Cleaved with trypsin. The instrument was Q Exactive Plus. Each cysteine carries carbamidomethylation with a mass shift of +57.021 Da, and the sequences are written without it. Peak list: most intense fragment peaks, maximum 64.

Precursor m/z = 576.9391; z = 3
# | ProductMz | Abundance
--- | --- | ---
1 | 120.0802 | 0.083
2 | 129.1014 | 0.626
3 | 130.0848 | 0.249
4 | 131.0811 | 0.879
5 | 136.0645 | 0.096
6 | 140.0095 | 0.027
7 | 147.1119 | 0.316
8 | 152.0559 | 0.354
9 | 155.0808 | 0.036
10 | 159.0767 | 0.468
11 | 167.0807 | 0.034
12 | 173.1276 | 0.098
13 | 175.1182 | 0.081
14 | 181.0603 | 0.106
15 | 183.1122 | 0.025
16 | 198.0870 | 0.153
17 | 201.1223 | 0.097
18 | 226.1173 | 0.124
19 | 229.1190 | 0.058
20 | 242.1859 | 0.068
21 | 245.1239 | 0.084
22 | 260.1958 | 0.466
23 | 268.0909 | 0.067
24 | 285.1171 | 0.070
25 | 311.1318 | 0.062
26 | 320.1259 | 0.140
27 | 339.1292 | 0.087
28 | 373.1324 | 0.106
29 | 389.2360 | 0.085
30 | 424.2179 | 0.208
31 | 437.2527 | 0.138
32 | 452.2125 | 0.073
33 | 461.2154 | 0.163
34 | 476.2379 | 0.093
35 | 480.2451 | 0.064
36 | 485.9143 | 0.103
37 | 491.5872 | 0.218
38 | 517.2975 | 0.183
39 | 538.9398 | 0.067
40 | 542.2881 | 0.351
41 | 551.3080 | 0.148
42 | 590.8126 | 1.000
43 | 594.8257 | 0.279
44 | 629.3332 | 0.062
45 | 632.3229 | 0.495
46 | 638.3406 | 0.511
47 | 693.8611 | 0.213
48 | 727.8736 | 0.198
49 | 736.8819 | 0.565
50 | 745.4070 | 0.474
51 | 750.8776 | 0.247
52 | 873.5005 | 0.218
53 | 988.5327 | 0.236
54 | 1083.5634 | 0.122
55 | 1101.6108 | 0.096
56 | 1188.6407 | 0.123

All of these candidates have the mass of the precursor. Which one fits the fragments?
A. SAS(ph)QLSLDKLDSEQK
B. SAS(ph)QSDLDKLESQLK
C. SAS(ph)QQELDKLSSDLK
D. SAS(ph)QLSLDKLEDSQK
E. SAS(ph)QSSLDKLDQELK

Choice E (SAS(ph)QSSLDKLDQELK). The b and y ions that match come to 3 for A, 6 for B, 4 for C, 3 for D and 15 for E.

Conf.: very likely
Next best: SASQS(ph)SLDKLDQELK - long shot
Marked peaks (best match):
131.0811 → a2
129.1014 → y1-H2O
736.8819 → y13-H3PO4++
638.3406 → y11++
632.3229 → y5
745.4070 → y6
159.0767 → b2
260.1958 → y2
147.1119 → y1
594.8257 → y10++
130.0848 → y1-NH3
988.5327 → y8
873.5005 → y7
693.8611 → y12-NH3++
517.2975 → y4
551.3080 → y9++
437.2527 → y7++
1188.6407 → y10
373.1324 → int(DQE)
173.1276 → int(SL-CO)
201.1223 → int(SL)
1101.6108 → y9
389.2360 → y3
242.1859 → y2-H2O
629.3332 → y11-H2O++
229.1190 → int(LD)
183.1122 → int(SL-H2O)